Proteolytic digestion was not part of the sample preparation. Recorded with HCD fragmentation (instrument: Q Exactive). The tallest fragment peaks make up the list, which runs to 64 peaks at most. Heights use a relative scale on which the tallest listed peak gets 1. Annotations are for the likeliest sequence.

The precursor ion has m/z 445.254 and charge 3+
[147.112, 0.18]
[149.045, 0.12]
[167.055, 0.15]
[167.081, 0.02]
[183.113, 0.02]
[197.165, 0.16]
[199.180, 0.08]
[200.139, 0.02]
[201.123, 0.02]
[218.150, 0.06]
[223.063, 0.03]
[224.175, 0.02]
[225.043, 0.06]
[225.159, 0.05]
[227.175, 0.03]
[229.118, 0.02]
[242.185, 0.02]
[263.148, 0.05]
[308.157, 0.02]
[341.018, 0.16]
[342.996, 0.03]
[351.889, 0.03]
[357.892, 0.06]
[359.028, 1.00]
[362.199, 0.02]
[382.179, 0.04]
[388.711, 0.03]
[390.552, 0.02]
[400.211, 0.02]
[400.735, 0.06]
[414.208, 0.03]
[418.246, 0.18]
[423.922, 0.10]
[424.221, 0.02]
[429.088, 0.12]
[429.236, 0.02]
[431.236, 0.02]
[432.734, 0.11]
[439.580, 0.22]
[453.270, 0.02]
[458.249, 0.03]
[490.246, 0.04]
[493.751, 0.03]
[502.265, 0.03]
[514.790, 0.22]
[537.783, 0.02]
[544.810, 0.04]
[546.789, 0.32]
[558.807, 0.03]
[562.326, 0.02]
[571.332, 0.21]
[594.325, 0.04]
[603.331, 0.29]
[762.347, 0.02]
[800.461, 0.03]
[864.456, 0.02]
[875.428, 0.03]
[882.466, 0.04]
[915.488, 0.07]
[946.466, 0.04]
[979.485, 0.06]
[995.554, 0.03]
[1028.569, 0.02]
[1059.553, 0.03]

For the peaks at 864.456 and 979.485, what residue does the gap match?
The interval measures 115.029 and matches aspartate (D), residue mass 115.027.

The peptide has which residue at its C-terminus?
Lysine [K].

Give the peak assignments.
y1 at 147.112 | y2-H2O at 200.139 | y2-NH3 at 201.123 | y2 at 218.150 | b2-H2O at 224.175 | b2-NH3 at 225.159 | b2 at 242.185 | y7-CH4SO²⁺ at 400.735 | parent-CH4SO³⁺ at 423.922 | y7-NH3²⁺ at 424.221 | y7²⁺ at 432.734 | parent-NH3³⁺ at 439.580 | b4-NH3 at 453.270 | y8-CH4SO²⁺ at 458.249 | y8²⁺ at 490.246 | b8-NH3²⁺ at 493.751 | b8²⁺ at 502.265 | y9-CH4SO²⁺ at 514.790 | y9-H2O²⁺ at 537.783 | y9²⁺ at 546.789 | b9²⁺ at 558.807 | y10-CH4SO²⁺ at 571.332 | b10²⁺ at 594.325 | y10²⁺ at 603.331 | y7-CH4SO at 800.461 | y7 at 864.456 | y8-CH4SO at 915.488 | y8 at 979.485 | y9-CH4SO at 1028.569

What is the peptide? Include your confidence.
KILDTERM[Oxidation]LAK (prob. 99%)

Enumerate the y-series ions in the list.
y1, y2, y7, y8, y9 and y10.